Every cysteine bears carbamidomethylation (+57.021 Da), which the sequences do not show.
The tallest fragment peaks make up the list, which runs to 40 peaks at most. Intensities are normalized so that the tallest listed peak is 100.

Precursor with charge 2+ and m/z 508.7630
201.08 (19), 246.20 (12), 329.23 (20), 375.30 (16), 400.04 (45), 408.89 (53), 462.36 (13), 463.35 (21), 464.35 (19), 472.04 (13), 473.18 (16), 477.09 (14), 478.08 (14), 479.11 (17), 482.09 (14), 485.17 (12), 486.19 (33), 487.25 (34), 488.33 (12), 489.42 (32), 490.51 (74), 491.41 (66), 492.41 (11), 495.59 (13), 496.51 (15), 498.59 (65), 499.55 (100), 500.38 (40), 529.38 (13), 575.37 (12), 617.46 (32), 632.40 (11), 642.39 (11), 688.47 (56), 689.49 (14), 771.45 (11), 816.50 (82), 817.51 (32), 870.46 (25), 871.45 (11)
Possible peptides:
1. AEQALEEVK (confidence 99%)
PTMs: none
Formula: C43H73N11O17
Calculated mass: 1015.5186 Da
Mass error: -7.0 ppm
Intensity explained: 44%
Backbone bonds with an ion: 6 of 8
Measured neutral mass: 1015.511 Da
Order not fixed by the main ion series: A1-E2, L5-E6
Explained peaks:
201.08,b2
246.20,y2
329.23,b3
375.30,y3
408.89,y7^2
499.55,prec-H2O^2
617.46,y5
642.39,b6
688.47,y6
689.49,y6 isotope
771.45,b7
816.50,y7
817.51,y7 isotope
870.46,b8
871.45,b8 isotope

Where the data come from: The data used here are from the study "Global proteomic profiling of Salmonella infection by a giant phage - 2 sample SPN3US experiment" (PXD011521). The proteins were cleaved with trypsin. Note that the instrument was LTQ Orbitrap Velos. Fragment tolerance: 0.5 m/z.